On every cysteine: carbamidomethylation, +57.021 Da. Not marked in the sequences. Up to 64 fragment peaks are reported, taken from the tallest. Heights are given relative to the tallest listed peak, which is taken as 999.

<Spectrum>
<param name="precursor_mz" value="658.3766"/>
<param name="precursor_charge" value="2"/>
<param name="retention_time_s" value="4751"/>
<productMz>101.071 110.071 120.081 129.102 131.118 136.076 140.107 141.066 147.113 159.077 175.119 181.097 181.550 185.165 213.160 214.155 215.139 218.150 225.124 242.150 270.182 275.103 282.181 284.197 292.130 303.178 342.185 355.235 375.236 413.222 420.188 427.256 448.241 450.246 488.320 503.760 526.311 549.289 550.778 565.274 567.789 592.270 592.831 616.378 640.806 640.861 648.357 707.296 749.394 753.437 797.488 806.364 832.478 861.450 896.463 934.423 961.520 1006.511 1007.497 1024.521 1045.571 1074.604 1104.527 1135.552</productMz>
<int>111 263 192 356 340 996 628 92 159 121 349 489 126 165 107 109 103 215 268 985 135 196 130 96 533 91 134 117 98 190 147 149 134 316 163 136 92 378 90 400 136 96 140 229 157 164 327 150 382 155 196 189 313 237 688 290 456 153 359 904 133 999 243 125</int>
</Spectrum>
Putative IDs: {"LQLEK[+56.0262]VTTEAK": "strong"}
PTMs: propionylation on K5; Molecular formula: C58H102N14O20; Error: -0.6 ppm; Explained intensity: 31%; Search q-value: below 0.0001; Order taken from the database: L1-Q2, T8-E9
Assignments: 101.071 is imm. Q, 129.102 is y1-H2O, 147.113 is y1, 214.155 is a2, 218.150 is y2, 225.124 is b2-NH3, 242.150 is b2, 355.235 is b3, 375.236 is b6-H2O²⁺, 427.256 is int. LEK[+56.0262], 448.241 is y4, 549.289 is y5, 592.831 is y10-H2O²⁺, 648.357 is y6, 832.478 is y7, 961.520 is y8, 1074.604 is y9

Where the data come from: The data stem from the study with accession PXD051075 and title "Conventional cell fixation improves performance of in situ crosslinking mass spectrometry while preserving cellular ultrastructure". The study covers Escherichia coli and Homo sapiens. Experimental condition: strain: A549; material: cells; treatment: 4% formaldehyde fixation; dose: 1 mM labeling reagent; time: 30 min labeling; medium: Ham's F-12K with 10% FBS. Cleaved with trypsin. Instrument: Orbitrap Eclipse (fragmentation by HCD).